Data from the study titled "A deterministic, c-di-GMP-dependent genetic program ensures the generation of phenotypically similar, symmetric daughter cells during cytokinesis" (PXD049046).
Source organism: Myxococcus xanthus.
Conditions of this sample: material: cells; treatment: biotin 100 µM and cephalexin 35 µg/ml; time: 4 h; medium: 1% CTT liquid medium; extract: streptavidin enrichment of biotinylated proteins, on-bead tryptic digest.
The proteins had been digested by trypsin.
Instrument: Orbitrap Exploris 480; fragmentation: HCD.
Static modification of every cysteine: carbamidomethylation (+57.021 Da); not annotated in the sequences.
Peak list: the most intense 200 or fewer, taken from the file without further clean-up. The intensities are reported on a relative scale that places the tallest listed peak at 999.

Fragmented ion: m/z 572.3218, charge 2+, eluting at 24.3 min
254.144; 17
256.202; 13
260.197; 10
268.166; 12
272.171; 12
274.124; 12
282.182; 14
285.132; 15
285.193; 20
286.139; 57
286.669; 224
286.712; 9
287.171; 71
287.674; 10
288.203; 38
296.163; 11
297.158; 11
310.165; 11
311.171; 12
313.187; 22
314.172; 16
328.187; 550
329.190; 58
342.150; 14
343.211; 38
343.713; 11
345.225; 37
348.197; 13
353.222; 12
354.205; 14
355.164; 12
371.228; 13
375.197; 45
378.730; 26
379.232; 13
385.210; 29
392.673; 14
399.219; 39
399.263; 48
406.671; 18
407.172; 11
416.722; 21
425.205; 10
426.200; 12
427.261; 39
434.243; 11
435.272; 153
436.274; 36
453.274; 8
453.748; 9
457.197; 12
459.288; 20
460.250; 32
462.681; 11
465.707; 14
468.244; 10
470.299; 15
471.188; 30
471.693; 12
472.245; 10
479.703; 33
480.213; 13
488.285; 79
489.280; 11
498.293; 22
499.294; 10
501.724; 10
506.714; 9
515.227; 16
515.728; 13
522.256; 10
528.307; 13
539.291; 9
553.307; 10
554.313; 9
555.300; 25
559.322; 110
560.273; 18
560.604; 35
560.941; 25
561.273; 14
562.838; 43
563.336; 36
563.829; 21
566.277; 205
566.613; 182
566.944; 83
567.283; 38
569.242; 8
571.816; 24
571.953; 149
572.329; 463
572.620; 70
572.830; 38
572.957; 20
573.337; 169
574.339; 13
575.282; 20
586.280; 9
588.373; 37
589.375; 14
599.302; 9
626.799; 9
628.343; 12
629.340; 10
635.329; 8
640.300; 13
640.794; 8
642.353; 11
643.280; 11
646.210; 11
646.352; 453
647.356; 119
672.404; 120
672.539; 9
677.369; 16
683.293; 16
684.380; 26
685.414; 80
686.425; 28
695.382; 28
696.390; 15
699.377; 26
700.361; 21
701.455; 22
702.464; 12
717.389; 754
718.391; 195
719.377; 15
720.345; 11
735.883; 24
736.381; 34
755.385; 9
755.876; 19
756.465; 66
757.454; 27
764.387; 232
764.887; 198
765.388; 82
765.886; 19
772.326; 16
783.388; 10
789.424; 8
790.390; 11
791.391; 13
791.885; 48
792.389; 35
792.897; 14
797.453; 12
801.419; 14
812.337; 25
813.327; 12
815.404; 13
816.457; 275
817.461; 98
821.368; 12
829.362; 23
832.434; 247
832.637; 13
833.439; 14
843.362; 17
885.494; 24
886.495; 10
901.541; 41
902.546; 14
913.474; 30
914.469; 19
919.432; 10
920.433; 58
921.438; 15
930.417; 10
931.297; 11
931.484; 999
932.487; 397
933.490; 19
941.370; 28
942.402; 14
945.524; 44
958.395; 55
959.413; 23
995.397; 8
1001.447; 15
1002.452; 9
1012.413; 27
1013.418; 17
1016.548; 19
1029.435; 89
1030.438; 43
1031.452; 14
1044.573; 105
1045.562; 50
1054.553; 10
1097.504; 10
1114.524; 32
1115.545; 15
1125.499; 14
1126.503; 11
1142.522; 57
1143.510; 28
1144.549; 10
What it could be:
  VLDVASALEAR, 0.99
Molecular formula: C49H86N14O17
Calculated monoisotopic mass: 1142.6295 Da
Precursor error: -0.4 ppm
Share of listed intensity explained: 44%
Bond coverage: 8 of 10
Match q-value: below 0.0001
Observed mass: 1142.629 Da
Peak assignments:
931.484 y9
717.389 y7
328.187 b3
646.352 y6
932.487 y9 M+1
816.457 y8
718.391 y7 M+1
647.356 y6 M+1
559.322 y5
1044.573 y10
817.461 y8 M+1
488.285 y4
329.190 b3 M+1
286.139 int DVA
375.197 y3
913.474 y9-H2O
385.210 int ALEA
699.377 y7-H2O
498.293 b5
700.361 y7-NH3
933.490 y9 M+2
314.172 int ALE
470.299 a5
628.343 y6-H2O
296.163 int ALE-H2O
499.294 b5 M+1
Probable second peptide in the scan: WGGRENEEAIHFLR [z=3] - y2 288.203, y3 435.272, y4 572.329, y5 685.414, b7 829.362, y7 885.494, b8 958.395, b9 1029.435, b10 1142.522